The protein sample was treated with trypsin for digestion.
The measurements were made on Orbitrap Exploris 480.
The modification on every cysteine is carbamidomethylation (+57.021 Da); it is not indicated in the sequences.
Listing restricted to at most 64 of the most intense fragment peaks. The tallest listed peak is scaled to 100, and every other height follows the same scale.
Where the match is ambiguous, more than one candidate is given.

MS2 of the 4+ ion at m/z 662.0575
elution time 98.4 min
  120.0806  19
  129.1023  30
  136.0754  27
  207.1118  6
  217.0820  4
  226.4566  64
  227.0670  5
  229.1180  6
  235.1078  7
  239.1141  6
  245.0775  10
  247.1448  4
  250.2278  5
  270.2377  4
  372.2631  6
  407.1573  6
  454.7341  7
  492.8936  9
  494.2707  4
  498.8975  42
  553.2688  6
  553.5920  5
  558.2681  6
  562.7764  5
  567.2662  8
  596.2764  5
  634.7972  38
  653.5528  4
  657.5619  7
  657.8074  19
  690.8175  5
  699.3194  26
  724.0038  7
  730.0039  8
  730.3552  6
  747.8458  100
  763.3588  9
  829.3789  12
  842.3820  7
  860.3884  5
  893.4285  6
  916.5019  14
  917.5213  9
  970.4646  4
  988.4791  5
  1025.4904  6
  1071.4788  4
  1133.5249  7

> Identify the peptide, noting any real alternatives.
EDITHTYKYPEGSSEEREAFTR - 99%

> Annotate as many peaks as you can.
120.0806 → F immonium
136.0754 → Y immonium
217.0820 → a2
227.0670 → b2-18
229.1180 → internal DI
239.1141 → internal TH
245.0775 → b2
454.7341 → y7^2
494.2707 → y4
498.8975 → y13^3
562.7764 → y9^2
567.2662 → b9-18^2
596.2764 → b5
634.7972 → y11^2
657.5619 → precursor-18^4
657.8074 → precursor-17^4
690.8175 → y12-17^2
699.3194 → y12^2
747.8458 → y13^2
763.3588 → y19^3
829.3789 → y14^2
842.3820 → b7-18
860.3884 → b7
893.4285 → y15^2
970.4646 → b8-18
988.4791 → b8
1025.4904 → y17^2
1133.5249 → b9-18